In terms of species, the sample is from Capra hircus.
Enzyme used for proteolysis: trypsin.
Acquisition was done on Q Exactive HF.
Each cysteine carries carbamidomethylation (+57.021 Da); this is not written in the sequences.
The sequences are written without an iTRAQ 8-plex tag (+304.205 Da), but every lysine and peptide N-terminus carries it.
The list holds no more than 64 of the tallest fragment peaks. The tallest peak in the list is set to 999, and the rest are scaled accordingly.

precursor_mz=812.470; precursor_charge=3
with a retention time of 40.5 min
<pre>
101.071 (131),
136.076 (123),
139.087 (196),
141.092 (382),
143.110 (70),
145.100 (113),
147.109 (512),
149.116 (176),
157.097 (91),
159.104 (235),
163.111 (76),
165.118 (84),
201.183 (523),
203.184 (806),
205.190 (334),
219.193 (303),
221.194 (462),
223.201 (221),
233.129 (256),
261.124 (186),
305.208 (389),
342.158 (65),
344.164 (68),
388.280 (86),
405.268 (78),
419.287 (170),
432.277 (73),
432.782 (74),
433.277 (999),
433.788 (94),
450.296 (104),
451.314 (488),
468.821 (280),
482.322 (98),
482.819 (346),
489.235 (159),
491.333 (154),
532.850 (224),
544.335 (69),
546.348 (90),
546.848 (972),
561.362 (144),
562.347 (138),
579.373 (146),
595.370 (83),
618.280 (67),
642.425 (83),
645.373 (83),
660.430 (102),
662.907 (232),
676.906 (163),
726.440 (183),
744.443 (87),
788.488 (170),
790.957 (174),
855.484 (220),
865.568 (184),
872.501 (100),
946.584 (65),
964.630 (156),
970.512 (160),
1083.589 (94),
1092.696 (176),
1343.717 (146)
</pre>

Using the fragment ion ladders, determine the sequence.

A neutral mass of 2434.388 Da follows from the precursor at m/z 812.470 with charge 3+.

The y ions, taken from the C-terminus, build up from water plus a proton (19.018):
y1 451.314: +432.296 = K(+304.21)
y2 579.373: +128.059 = Q
y3 726.440: +147.067 = F
y4 855.484: +129.044 = E
y5 970.512: +115.028 = D
y6 1083.589: +113.077 = L/I
y8 1343.717: +260.128 = maybe L/I + M(+15.99), or P + Y; order not shown
From: last y ion; to: whole peptide (MH+); difference: 1091.68 = a gap that this step does not resolve

In the b series, reading runs from the N-terminus and begins at a proton (1.007):
b1 433.277: +432.270 = Q with the terminal +304.21
b2 865.568: +432.291 = K(+304.21)
b3 964.630: +99.062 = V
b4 1092.696: +128.066 = Q

The steps fix QKVQ<gap 260.128>LDEFQK, where a mass stands for residues that they leave open. L stands for leucine or isoleucine, which have the same mass.

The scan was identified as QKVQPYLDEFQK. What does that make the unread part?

260.128: PY, 260.116 by calculation
The peptide's calculated mass is 2434.399 Da.

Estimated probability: 0.99
Fragment assignments: 101.07 [imm(Q)], 136.08 [imm(Y)], 405.27 [a1], 433.28 [b1], 451.31 [y1], 482.82 [b3^2+], 546.85 [b4^2+], 561.36 [y2-18], 562.35 [y2-17], 579.37 [y2], 595.37 [b5^2+], 660.43 [int KVQ], 676.91 [b6^2+], 726.44 [y3], 790.96 [b8^2+], 855.48 [y4], 865.57 [b2], 964.63 [b3], 970.51 [y5], 1083.59 [y6], 1092.70 [b4], 1343.72 [y8]